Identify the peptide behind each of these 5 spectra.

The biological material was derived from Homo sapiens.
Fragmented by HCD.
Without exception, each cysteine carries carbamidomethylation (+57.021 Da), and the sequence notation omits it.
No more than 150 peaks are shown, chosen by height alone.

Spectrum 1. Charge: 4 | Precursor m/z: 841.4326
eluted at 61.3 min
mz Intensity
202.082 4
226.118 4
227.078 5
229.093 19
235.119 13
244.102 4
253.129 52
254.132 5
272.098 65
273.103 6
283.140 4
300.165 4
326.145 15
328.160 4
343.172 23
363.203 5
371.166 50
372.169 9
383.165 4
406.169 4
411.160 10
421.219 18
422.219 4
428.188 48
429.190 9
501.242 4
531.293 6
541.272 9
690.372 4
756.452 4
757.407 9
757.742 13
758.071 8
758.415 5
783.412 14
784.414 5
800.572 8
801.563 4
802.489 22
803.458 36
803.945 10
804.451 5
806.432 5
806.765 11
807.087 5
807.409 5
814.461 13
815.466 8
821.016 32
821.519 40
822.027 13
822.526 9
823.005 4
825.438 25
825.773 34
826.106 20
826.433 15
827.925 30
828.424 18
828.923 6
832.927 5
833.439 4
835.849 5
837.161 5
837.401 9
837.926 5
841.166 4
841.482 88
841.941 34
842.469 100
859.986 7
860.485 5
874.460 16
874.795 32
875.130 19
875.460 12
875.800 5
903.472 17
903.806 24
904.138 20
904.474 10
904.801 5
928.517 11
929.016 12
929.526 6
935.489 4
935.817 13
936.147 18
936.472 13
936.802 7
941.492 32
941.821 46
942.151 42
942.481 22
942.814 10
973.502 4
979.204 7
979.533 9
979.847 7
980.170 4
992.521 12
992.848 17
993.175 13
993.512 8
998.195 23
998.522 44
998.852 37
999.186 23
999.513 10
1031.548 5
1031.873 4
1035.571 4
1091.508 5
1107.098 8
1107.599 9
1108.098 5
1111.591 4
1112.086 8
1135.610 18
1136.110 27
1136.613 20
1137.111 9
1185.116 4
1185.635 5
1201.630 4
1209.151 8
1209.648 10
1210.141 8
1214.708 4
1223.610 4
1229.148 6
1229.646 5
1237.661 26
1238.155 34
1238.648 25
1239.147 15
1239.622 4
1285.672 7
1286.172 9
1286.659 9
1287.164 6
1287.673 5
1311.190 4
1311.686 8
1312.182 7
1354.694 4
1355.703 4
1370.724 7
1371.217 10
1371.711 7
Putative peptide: [Carbamyl]-GGNVGINSFGFGGSNVHIILRPNTQPPPAPAPH
Posterior probability: 99%
Labelled peaks:
  272.098 b3
  253.129 y2
  371.166 b4
  428.188 b5
  941.821 y27+++ 13C
  998.522 y29+++ 13C
  942.151 y27+++ 13C2
  998.852 y29+++ 13C2
  825.773 y24+++ 13C
  1238.155 y24++ 13C
  874.795 y25+++ 13C
  941.492 y27+++
  1136.110 y22++ 13C
  1237.661 y24++
  825.438 y24+++
  1238.648 y24++ 13C2
  903.806 y26+++ 13C
  343.172 a4
  998.195 y29+++
  999.186 y29+++ 13C3
  942.481 y27+++ 13C3
  826.106 y24+++ 13C2
  904.138 y26+++ 13C2
  1136.613 y22++ 13C2
  875.130 y25+++ 13C2
  1135.610 y22++
  421.219 y4
  903.472 y26+++
  874.460 y25+++
  826.433 y24+++ 13C3
  1239.147 y24++ 13C3
  783.412 y8
  235.119 y2-H2O
  757.742 y22+++ 13C
  929.016 y17++ 13C
  875.460 y25+++ 13C3
  928.517 y17++
  806.765 y23+++ 13C
  1209.648 y23++ 13C
  904.474 y26+++ 13C3
  411.160 b5-NH3
  757.407 y22+++
  372.169 b4 13C
  429.190 b5 13C
  541.272 b6
  1107.599 y21++ 13C
  1137.111 y22++ 13C3
  758.071 y22+++ 13C2
  1107.098 y21++
  1209.151 y23++
  1210.141 y23++ 13C2
  1311.686 y25++ 13C
  1312.182 y25++ 13C2
  859.986 y16++
  273.103 b3 13C
  929.526 y17++ 13C2
  531.293 internal PPPAPA
  1229.148 y24-NH3++
  363.203 internal PPPA
  806.432 y23+++
  784.414 y8 13C
  1108.098 y21++ 13C2
  860.485 y16++ 13C
  1229.646 y24-NH3++ 13C
  254.132 y2 13C
  328.160 internal GNVG
  226.118 internal QP
  202.082 internal NS
  1311.190 y25++
  244.102 a3
  1223.610 y12
  406.169 internal NSFG
  1354.694 y26++
  422.219 y4 13C

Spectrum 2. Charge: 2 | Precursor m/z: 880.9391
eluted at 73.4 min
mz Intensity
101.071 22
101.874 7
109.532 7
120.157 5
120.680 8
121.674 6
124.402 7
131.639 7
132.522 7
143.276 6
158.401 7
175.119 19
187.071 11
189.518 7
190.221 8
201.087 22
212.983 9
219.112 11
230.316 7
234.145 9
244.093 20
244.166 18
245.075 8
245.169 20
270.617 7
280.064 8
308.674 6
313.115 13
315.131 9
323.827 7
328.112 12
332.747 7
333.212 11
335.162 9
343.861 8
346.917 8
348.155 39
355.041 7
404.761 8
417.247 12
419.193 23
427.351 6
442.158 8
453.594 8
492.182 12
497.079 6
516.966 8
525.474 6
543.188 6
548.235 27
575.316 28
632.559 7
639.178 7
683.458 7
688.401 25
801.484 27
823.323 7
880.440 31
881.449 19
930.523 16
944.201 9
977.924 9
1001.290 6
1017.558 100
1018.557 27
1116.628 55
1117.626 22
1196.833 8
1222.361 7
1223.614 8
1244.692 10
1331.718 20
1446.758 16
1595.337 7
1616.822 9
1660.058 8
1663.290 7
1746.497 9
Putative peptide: GEQDSQVSEILSALER
Posterior probability: 99%
Labelled peaks:
  1017.558 y9
  1116.628 y10
  575.316 y5
  801.484 y7
  1018.557 y9 13C
  688.401 y6
  1117.626 y10 13C
  101.071 Imm-Q
  1331.718 y12
  175.119 y1
  1446.758 y13
  930.523 y8
  417.247 y3
  187.071 b2
  1244.692 y11
  315.131 b3

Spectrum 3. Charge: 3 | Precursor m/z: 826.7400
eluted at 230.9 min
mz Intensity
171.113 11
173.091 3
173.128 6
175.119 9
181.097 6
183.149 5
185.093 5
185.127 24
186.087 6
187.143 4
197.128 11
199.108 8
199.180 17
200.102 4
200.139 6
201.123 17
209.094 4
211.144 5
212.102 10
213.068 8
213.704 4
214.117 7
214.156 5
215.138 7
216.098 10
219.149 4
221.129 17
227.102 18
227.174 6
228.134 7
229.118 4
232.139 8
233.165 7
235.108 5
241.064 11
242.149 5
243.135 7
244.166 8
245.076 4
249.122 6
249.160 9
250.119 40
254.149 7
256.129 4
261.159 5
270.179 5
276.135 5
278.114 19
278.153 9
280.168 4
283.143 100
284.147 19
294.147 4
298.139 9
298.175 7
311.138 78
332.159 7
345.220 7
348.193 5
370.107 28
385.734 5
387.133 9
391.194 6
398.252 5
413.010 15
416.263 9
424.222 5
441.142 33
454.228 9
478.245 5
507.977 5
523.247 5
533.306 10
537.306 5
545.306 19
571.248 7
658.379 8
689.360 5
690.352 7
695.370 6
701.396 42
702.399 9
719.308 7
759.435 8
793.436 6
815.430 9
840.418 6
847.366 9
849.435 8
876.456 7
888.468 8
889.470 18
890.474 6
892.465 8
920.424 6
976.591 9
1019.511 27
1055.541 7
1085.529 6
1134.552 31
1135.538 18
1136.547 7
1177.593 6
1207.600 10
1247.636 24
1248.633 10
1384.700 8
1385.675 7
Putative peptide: FYILDEPTNHLDMETIEALGR with an M+1 precursor
Posterior probability: 90%
Labelled peaks:
  283.143 a2
  311.138 b2
  1134.552 y10
  1019.511 y9
  1247.636 y11
  545.306 y5
  284.147 a2 13C
  889.470 y8 13C
  1248.633 y11 13C
  416.263 y4
  175.119 y1
  759.435 y7
  658.379 y6
  888.468 y8
  1384.700 y12
  232.139 y2
  345.220 y3
  840.418 y15-NH3++
  890.474 y8 13C2
  424.222 b3
  242.149 internal ALG
  537.306 b4
  398.252 y4-H2O

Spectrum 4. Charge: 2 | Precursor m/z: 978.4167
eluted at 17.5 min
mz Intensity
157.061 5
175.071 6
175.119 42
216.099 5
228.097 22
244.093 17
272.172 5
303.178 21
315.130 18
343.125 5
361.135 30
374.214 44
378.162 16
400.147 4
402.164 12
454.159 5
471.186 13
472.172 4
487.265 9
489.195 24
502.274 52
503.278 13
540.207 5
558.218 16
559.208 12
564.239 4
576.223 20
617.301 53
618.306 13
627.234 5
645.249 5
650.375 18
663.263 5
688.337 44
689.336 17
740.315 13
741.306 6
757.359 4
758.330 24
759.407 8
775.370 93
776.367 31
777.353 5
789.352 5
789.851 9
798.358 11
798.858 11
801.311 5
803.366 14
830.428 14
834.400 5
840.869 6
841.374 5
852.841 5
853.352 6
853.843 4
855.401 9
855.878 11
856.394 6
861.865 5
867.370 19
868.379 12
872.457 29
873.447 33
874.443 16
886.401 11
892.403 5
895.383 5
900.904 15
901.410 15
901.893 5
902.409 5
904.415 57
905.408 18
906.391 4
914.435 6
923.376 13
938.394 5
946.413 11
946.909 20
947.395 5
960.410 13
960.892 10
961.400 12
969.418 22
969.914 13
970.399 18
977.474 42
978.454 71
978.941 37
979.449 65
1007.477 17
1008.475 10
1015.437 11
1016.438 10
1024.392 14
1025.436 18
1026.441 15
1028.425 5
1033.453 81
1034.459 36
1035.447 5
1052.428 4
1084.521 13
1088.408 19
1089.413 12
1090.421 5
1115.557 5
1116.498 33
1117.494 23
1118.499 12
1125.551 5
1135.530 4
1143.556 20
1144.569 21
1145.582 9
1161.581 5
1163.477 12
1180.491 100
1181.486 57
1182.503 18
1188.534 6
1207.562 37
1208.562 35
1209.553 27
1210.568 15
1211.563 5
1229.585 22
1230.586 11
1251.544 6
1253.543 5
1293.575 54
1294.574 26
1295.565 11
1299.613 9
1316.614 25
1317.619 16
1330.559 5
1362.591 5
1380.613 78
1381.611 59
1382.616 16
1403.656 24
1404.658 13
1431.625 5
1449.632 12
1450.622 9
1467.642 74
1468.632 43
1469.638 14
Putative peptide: SSADQSSLM[Oxidation]EESADQAQR
Posterior probability: 99%
Labelled peaks:
  1180.491 y10
  775.370 y7
  1033.453 y9
  1380.613 y12
  1467.642 y13
  1381.611 y12 13C
  1181.486 y10 13C
  904.415 y8
  1293.575 y11
  617.301 y5
  502.274 y4
  688.337 y6
  374.214 y3
  175.119 y1
  1034.459 y9 13C
  1116.498 y10-CH4SO
  776.367 y7 13C
  361.135 b4
  1294.574 y11 13C
  1316.614 y12-CH4SO
  758.330 b8-H2O
  489.195 b5
  1117.494 y10-CH4SO 13C
  1229.585 y11-CH4SO
  969.418 precursor-H2O++
  228.097 b3-H2O
  303.178 y2
  576.223 b6
  946.909 precursor-CH4SO++ 13C
  315.130 internal ADQ
  244.093 internal DQ
  689.336 y6 13C
  558.218 b6-H2O
  1317.619 y12-CH4SO 13C
  1382.616 y12 13C2
  503.278 y4 13C
  618.306 y5 13C
  969.914 precursor-H2O++ 13C
  923.376 b9
  471.186 b5-H2O
  1118.499 y10-CH4SO 13C2
  1449.632 y13-H2O
  402.164 internal SADQ
  798.358 y14++
  886.401 y8-H2O
  1015.437 y9-H2O
  1230.586 y11-CH4SO 13C
  946.413 precursor-CH4SO++
  798.858 y14++ 13C
  1016.438 y9-H2O 13C
  789.851 y14-H2O++ 13C
  175.071 b2
  645.249 b7-H2O
  663.263 b7
  343.125 b4-H2O
  789.352 y14-H2O++
  895.383 a9
  216.099 internal QS
  157.061 b2-H2O
  1362.591 y12-H2O
  1052.428 b10
  472.172 b5-NH3
  757.359 y7-H2O

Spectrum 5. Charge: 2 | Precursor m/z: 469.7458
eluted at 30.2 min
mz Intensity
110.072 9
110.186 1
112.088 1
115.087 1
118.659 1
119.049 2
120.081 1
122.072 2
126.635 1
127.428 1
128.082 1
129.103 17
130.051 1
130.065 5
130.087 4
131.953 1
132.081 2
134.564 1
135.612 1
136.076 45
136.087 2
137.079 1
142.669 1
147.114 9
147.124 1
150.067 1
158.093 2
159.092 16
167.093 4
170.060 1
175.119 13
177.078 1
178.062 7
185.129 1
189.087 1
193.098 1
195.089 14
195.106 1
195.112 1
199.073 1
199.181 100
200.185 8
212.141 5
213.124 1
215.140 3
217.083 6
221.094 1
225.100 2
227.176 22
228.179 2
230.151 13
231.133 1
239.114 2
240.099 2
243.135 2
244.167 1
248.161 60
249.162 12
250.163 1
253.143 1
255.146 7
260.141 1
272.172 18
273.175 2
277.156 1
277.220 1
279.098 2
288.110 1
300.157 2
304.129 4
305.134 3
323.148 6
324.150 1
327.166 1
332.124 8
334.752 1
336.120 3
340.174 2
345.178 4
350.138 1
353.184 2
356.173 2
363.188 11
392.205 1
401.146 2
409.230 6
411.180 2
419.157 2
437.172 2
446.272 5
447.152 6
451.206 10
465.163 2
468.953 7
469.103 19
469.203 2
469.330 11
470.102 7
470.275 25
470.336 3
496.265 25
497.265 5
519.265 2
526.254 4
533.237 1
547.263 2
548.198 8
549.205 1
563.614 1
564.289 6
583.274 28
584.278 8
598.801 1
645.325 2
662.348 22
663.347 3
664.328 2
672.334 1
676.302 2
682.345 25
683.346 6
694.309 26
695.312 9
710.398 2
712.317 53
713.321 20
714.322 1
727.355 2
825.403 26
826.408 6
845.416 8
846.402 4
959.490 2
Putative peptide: LLEGYDTK
Posterior probability: 99%
Labelled peaks:
  199.181 a2
  248.161 y2
  712.317 y6
  136.076 Imm-Y
  583.274 y5
  825.403 y7
  694.309 y6-H2O
  227.176 b2
  713.321 y6 13C
  129.103 y1-H2O
  230.151 y2-H2O
  363.188 y3
  147.114 y1
  695.312 y6-H2O 13C
  584.278 y5 13C
  332.124 internal EGY-H2O
  200.185 a2 13C
  826.408 y7 13C
  217.083 internal DT
  130.087 y1-NH3
  526.254 y4
  345.178 y3-H2O
  215.140 internal LE-CO
  336.120 internal GYD
  228.179 b2 13C
  279.098 internal YD
  243.135 internal LE
  300.157 internal LEG
  465.163 internal EGYD
  193.098 internal GY-CO
  714.322 y6 13C2
  350.138 internal EGY
  189.087 internal DT-CO
  137.079 Imm-Y 13C
  221.094 internal GY
  199.073 internal DT-H2O
  231.133 y2-NH3